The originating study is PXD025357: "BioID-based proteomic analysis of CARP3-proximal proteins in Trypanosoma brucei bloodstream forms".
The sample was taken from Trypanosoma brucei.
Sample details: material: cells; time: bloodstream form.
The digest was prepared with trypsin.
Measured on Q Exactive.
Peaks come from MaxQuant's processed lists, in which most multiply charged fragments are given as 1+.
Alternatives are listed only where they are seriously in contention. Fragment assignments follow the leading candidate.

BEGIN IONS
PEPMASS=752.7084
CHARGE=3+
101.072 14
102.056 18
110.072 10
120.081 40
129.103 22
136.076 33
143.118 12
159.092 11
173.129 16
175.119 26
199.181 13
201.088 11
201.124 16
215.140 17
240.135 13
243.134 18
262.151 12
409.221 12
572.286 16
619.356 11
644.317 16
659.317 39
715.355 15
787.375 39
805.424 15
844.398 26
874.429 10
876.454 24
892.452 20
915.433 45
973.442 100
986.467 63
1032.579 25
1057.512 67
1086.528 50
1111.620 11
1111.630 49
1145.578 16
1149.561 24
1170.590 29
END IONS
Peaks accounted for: 175.119 = y1, 262.151 = y2, 409.221 = y3, 572.286 = y4, 659.317 = y5, 787.375 = y6, 915.433 = y7, 986.467 = y8, 1057.512 = y9, 1170.590 = y10, 644.317 = b6, 715.355 = b7, 844.398 = b8, 973.442 = b9, 1086.528 = b10, 201.088 = int AE, 215.140 = int EL-CO, 243.134 = int EL, 101.072 = immonium Q, 102.056 = immonium E, 120.081 = immonium F, 136.076 = immonium Y
What it could be:
#1 GRDMAIAEELLAAQQSYFSR (high)
Formula: C97H154N28O32S
Calculated monoisotopic mass: 2255.1005 Da
Cleavages seen: 14 of 19
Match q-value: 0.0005
Residues the ladder does not order: G1-I6